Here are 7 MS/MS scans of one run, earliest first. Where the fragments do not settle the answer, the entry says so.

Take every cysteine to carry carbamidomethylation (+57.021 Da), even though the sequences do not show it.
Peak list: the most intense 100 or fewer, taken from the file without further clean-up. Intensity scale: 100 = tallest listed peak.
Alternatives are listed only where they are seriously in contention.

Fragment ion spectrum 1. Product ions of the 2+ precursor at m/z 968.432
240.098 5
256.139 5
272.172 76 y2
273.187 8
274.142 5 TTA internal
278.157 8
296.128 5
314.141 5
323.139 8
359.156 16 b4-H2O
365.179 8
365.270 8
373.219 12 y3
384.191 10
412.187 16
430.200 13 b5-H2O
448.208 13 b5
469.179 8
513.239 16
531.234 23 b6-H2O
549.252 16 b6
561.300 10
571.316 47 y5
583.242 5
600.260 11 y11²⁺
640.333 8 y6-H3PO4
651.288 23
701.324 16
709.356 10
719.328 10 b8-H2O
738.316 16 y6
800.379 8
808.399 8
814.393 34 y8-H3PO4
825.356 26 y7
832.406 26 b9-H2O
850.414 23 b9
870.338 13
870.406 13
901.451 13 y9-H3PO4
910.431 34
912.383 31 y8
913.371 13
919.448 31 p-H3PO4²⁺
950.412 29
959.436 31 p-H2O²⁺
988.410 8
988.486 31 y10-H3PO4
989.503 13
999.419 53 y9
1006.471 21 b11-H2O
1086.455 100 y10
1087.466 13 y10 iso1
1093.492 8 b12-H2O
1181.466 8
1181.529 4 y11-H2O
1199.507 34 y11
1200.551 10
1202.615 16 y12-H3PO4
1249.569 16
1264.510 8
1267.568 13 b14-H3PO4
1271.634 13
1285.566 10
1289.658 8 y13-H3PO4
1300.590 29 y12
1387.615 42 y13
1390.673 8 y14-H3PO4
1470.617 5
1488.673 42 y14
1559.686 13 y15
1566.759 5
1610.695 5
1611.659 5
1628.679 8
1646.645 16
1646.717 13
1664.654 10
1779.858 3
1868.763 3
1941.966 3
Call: SSTTATSTLSSSSS[Phospho]PTTPR (65%); else SSTTATSTLSSSSSPTT[Phospho]PR (20%); else SSTTATSTLSSSSSPT[Phospho]TPR (15%)

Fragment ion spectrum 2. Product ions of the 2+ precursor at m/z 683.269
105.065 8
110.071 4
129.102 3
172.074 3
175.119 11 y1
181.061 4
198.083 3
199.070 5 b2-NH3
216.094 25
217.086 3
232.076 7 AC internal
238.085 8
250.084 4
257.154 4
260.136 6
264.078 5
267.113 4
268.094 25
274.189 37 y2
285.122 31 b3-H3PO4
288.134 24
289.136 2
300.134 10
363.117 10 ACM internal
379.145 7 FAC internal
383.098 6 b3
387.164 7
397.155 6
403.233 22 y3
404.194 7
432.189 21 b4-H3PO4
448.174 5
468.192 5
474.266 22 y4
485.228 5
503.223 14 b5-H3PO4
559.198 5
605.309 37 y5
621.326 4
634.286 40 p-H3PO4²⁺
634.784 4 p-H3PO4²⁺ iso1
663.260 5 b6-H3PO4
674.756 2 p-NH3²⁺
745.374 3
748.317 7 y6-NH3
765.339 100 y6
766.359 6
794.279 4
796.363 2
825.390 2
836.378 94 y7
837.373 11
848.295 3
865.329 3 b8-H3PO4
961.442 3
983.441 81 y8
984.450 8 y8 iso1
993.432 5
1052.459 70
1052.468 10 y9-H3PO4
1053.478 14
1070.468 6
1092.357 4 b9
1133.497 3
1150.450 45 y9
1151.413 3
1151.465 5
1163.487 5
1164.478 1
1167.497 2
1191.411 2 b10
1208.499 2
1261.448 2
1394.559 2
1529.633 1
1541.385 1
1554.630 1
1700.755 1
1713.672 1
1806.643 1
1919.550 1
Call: SQS[Phospho]FACMAEVR (99%)
Modified residues: phosphorylation on S3; Elemental formula: C52H85N16O21PS2; Explained intensity: 65%; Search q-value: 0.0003; Order not shown by the fragments: S1-Q2

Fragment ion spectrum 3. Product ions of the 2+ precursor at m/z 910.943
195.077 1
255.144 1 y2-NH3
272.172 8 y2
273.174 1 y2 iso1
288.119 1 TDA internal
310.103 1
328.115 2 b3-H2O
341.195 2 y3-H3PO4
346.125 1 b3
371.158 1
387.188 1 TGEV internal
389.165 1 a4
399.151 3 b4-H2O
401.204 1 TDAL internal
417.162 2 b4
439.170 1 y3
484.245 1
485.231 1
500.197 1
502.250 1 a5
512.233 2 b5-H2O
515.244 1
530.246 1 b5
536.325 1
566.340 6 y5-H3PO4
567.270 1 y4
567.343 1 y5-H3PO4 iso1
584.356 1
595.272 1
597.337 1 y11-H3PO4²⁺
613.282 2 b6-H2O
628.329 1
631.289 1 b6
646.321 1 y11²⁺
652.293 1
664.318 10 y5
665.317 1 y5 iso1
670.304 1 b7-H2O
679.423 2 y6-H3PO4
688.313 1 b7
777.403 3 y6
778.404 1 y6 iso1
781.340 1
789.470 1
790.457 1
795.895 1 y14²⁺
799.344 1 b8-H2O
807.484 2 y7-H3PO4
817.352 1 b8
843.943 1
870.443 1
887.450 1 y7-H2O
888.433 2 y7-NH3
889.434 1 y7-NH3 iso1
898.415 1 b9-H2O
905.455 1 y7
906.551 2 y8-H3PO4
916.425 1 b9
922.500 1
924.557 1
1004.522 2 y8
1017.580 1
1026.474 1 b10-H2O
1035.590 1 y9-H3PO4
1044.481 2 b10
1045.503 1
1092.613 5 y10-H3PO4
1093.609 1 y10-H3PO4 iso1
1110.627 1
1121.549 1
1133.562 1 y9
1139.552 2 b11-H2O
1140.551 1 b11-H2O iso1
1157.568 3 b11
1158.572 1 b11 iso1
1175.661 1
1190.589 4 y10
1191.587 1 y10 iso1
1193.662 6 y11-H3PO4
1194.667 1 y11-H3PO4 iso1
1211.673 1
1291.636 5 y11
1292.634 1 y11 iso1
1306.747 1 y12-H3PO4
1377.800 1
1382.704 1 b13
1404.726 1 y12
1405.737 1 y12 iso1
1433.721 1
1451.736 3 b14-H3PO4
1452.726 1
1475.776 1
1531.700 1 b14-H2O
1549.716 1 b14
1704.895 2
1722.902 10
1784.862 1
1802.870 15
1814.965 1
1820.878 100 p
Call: ETDALTGEVQLPKS[Phospho]PR (99%)
Modified residues: phosphorylation on S14; Elemental formula: C74H126N21O30P; Explained intensity: 83%; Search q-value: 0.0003; Order not shown by the fragments: E1-T2, P15-R16

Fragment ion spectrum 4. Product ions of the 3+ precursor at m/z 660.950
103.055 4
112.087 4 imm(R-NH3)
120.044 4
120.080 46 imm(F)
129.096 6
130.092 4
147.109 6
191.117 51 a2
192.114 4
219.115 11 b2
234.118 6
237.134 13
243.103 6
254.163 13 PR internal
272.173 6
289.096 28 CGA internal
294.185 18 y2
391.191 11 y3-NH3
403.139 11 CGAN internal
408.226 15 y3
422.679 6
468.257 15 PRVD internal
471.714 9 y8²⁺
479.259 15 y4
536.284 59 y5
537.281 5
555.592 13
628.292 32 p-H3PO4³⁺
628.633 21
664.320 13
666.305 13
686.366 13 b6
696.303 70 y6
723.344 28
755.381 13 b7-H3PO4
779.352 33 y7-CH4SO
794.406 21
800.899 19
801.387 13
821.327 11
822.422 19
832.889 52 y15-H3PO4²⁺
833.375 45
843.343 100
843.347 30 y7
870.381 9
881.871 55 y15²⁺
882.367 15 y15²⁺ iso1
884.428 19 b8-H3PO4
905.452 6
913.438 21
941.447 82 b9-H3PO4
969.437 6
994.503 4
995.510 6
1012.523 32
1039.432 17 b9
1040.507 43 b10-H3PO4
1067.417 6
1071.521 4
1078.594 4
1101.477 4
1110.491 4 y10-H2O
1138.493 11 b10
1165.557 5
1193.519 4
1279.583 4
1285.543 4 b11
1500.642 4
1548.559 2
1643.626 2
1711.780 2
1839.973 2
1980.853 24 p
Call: AFPRVDS[Phospho]EGVM[Oxidation]CGANFK (99%)
Modified residues: phosphorylation on S7 and oxidation on M11; Elemental formula: C81H126N23O29PS2; Explained intensity: 61%; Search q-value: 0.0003; Order not shown by the fragments: A1-F2, P3-D6, S7-G9, F16-K17

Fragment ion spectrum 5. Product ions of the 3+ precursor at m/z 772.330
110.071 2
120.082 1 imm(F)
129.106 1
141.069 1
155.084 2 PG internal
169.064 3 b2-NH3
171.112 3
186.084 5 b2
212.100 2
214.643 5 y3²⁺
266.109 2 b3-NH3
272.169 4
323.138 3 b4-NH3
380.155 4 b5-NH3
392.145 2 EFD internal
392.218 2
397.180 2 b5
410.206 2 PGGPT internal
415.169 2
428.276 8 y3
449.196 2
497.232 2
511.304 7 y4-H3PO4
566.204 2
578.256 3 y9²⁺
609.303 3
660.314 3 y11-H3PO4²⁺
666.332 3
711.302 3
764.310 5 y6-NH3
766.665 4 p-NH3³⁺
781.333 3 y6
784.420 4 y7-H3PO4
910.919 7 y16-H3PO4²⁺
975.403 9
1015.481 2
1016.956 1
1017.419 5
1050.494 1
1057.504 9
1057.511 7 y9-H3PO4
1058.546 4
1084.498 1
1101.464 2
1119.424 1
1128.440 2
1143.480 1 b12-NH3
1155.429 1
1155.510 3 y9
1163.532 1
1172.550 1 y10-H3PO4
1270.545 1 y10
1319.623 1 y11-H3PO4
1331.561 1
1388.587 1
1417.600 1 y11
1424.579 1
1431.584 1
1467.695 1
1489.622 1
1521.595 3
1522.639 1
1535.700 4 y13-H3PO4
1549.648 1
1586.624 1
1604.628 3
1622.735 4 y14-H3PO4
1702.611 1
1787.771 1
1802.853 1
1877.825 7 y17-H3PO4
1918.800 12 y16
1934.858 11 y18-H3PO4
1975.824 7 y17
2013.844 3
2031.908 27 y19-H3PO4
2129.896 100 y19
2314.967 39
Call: ANPGGPTSSEFDWSTGDT[Phospho]PRR (98%)
Modified residues: phosphorylation on T18; Elemental formula: C94H140N29O38P; Explained intensity: 67%; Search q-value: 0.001; Order not shown by the fragments: A1-N2, P3-G4, P6-E10, W13-T15, G16-T18, P19-R21

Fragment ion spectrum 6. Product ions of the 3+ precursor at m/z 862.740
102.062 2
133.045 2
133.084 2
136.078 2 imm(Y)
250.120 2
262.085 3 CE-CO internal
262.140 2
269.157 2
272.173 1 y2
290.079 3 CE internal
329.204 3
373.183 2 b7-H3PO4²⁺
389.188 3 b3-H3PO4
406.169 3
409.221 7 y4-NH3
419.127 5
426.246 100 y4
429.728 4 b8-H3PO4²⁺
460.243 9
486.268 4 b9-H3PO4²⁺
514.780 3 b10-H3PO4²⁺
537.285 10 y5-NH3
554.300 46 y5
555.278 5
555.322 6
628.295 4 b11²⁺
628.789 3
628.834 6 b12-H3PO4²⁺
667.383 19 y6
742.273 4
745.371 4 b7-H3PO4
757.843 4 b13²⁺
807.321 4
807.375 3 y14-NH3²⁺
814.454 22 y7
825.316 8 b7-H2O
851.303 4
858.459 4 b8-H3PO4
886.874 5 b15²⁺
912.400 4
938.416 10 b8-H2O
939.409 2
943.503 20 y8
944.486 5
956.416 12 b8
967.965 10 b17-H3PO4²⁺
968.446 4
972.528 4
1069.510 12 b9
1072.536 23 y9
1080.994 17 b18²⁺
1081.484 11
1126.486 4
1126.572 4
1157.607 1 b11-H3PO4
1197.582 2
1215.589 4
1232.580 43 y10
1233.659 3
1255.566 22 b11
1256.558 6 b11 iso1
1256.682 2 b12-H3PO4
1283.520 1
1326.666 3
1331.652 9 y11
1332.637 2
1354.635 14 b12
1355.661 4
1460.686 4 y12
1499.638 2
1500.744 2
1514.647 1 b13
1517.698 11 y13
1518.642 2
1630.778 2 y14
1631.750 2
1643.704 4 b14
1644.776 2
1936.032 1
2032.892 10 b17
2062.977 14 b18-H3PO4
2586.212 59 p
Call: YRS[Phospho]APSTLLGEVCEEFLQPGPR (55%); else YRSAPS[Phospho]TLLGEVCEEFLQPGPR (40%)

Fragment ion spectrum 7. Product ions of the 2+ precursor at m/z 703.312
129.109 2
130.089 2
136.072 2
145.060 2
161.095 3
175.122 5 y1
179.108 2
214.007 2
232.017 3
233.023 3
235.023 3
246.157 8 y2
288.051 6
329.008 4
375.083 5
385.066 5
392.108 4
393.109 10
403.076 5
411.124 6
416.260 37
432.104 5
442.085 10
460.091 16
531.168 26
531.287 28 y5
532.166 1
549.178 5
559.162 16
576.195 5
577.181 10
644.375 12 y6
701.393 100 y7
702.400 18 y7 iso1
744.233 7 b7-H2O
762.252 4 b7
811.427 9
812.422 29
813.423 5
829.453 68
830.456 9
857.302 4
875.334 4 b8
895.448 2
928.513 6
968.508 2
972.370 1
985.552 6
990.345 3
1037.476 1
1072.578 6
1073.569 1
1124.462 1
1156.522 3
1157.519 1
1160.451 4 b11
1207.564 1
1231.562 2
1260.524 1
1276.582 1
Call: VT[Phospho]SGS[Phospho]IGLVADAR (55%); else VT[Phospho]S[Phospho]GSIGLVADAR (20%); else VTS[Phospho]GS[Phospho]IGLVADAR (15%)

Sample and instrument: Sample conditions: organism: Hordeum vulgare; strain: Golden Promise; material: embryo; extract: phosphopeptide enrichment (HAMMOC, titania). The protein sample was treated with trypsin for digestion. Instrument | TripleTOF 5600.